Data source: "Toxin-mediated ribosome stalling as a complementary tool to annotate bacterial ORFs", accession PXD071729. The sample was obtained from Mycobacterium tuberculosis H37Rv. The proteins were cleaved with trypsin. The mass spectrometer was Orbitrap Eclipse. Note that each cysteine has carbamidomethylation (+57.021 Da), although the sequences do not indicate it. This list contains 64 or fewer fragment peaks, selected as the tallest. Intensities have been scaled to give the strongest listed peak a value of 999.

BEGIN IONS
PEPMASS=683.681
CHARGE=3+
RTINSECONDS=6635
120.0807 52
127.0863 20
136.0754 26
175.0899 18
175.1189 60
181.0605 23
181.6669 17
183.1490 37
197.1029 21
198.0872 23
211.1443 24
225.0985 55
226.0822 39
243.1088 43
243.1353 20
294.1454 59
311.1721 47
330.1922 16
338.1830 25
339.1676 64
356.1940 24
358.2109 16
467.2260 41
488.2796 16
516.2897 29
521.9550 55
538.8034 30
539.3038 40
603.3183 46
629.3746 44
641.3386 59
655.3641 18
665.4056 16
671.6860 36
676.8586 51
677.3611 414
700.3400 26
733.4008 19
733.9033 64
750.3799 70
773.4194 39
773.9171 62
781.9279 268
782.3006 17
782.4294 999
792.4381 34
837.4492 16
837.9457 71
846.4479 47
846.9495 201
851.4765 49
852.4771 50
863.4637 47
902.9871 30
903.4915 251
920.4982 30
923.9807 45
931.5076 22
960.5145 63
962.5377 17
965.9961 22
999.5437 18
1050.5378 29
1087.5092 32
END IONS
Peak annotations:
y1+ +R 175.1189
y4+ +ELA 488.2796
y5+ +D 603.3183
y6+ +F 750.3799
y7+ +L 863.4637
y8+ +V 962.5377
y14++ 837.9457
y16++ +AT 923.9807
b10+ 1087.5092
y7-NH3+ 846.4479
b12-H2O++ 641.3386
a2+ 175.0899
F immonium 120.0807
Peptide call: AMATRPACVEVLFDELAR - 0.90
Formula: C88H145N25O27S2; Matched intensity: 14%; Bonds covered: 8 of 17; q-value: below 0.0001; Protein: Probable acyl-CoA dehydrogenase FadE8 (fadE8, I6X9J0); Location: 435-452